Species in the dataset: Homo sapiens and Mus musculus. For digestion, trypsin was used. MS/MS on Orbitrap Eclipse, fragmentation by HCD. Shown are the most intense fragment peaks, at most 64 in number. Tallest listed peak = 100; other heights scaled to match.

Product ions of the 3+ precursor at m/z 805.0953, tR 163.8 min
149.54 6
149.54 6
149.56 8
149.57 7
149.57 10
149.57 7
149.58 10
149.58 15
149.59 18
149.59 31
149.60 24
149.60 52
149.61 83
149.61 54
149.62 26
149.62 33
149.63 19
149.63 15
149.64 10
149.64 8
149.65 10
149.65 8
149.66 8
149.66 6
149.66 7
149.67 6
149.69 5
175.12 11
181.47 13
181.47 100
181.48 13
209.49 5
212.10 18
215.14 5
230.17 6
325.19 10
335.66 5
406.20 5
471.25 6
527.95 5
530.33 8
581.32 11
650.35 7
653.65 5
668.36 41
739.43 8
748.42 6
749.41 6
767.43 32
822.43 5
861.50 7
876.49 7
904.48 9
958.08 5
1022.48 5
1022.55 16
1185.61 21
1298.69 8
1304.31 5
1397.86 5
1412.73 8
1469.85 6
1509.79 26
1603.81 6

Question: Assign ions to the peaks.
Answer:
ion	m/z
y1+	175.12
y4+	530.33
y6+	822.43
y8+	1022.55
y9+	1185.61
y10+	1298.69
y11+	1412.73
y12+	1509.79
b2+	581.32
b3+	668.36
b4+	767.43
b5+	904.48
b3-H2O+	650.35
b4-H2O+	749.41
a4+	739.43
a5+	876.49
int. PNI	325.19
int. IYE	406.20

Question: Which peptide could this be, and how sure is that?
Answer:
1. [+304.2071]-FESVHPNIYSIYELLER	99%

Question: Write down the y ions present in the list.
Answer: y1, y4, y6, y8, y9, y10, y11 and y12.

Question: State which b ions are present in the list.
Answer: b2, b3, b4 and b5.